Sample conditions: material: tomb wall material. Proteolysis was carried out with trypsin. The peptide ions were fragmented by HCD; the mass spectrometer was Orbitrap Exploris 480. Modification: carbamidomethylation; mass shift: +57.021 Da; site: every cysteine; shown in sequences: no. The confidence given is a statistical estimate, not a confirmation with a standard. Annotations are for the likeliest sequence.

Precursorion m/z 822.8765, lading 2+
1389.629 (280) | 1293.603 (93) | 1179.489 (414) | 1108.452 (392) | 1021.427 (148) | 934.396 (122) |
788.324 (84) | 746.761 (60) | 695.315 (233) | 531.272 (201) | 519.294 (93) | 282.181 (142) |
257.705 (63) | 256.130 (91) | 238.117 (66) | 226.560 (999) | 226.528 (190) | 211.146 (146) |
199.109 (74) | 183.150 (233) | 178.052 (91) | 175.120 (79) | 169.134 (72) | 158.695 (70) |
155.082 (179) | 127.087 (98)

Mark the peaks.
175.12 (y1); 531.27 (y4); 934.40 (y7); 1021.43 (y8); 1108.45 (y9); 1179.49 (y10); 1389.63 (y12); 695.32 (y12(2+)); 155.08 (b2); 256.13 (b3); 238.12 (b3-H2O); 519.29 (b6-H2O); 127.09 (a2); 183.15 (internal-PL-CO); 199.11 (internal-PT); 211.15 (internal-PL); 282.18 (internal-PLA)

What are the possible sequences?
GPTPLASSCNEPCVR
Estimated probability: 0.99

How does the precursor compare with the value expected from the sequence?
We calculate m/z 822.8771, so the error is -0.7 ppm.

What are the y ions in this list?
y1, y4, y7, y8, y9, y10 and y12.

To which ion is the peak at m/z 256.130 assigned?
The annotation at m/z 256.130 is b3, which stands for the first 3 residues (GPT), charge 1+.

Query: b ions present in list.
b2 and b3.